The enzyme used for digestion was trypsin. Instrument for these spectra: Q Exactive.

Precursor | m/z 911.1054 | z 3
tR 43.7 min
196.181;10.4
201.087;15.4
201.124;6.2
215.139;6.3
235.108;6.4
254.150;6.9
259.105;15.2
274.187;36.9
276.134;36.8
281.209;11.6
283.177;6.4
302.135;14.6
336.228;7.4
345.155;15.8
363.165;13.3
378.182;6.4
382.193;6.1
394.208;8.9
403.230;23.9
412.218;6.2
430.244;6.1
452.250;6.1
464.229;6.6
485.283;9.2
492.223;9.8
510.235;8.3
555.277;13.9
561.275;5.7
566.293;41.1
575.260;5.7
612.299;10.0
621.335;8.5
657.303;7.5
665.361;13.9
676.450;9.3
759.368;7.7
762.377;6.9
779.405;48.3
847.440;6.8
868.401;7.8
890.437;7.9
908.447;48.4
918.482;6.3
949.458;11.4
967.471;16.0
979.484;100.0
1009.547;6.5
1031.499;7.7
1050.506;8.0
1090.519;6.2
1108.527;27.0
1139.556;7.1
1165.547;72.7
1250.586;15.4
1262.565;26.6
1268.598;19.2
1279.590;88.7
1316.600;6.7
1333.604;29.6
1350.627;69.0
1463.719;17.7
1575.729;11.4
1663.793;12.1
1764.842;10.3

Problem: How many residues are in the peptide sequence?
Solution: The peptide has 25 residues.

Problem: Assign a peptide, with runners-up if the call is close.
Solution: FQSFFGPGVTAEIANGEAENVYEVR
Estimated confidence: almost certain, 99%

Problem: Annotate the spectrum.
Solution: {"y2 +VR": 274.187, "y3 +E": 403.230, "y4 +Y": 566.293, "y5 +V": 665.361, "y6 +N": 779.405, "y7 +E": 908.447, "y8 +A": 979.484, "y9 +E": 1108.527, "y10 +G": 1165.547, "y11 +N": 1279.590, "y12 +A": 1350.627, "y13 +I": 1463.719, "y15 +AE": 1663.793, "y16 +T": 1764.842, "b2 +FQ": 276.134, "b3 +S": 363.165, "b4 +F": 510.235, "b5 +F": 657.303, "b8 +GPG": 868.401, "b9 +V": 967.471, "b11 +TA": 1139.556, "b12 +E": 1268.598, "y6-NH3": 762.377, "y7-H2O": 890.437, "y9-H2O": 1090.519, "y11-NH3": 1262.565, "y12-NH3": 1333.604, "y14-NH3": 1575.729, "b2-NH3": 259.105, "b3-H2O": 345.155, "b4-H2O": 492.223, "b9-H2O": 949.458, "b10-H2O": 1050.506, "b12-H2O": 1250.586, "internal AE": 201.087, "internal VT": 201.124, "internal SF": 235.108, "internal PGV": 254.150, "internal TAE": 302.135, "internal PGVTAE": 555.277}

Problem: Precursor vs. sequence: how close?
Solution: +0.7 ppm, based on a calculated m/z of 911.1048.

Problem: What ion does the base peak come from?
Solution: The signal at m/z 979.484 corresponds to y8, namely the last 8 residues (AENVYEVR), charge 1+.